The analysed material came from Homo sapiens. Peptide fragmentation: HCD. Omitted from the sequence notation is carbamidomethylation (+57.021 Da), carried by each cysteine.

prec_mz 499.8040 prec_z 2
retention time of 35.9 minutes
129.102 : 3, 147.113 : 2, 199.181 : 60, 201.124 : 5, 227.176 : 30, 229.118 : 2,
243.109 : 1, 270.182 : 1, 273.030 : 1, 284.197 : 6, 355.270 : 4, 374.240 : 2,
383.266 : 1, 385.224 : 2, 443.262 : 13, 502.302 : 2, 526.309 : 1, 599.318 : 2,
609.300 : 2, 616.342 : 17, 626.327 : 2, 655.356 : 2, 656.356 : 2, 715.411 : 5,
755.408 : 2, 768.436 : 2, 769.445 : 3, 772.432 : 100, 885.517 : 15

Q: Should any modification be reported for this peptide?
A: No.

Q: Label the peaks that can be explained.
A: y1 at 147.11; y3 at 374.24; y4 at 502.30; y5 at 616.34; y6 at 715.41; y7 at 772.43; y8 at 885.52; y8++ at 443.26; b2 at 227.18; b3 at 284.20; b4 at 383.27; y1-H2O at 129.10; y5-NH3 at 599.32; y7-NH3 at 755.41; a2 at 199.18; a4 at 355.27; int. NQ at 243.11; int. LGV at 270.18

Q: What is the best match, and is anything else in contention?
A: ILGVNQNLK, probability 0.99

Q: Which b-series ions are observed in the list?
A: b2, b3 and b4.

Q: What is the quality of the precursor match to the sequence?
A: Expected m/z 499.8033; deviation +1.4 ppm.

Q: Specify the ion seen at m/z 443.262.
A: The peak at m/z 443.262 comes from y8++, that is, the last 8 residues (LGVNQNLK), charge 2+.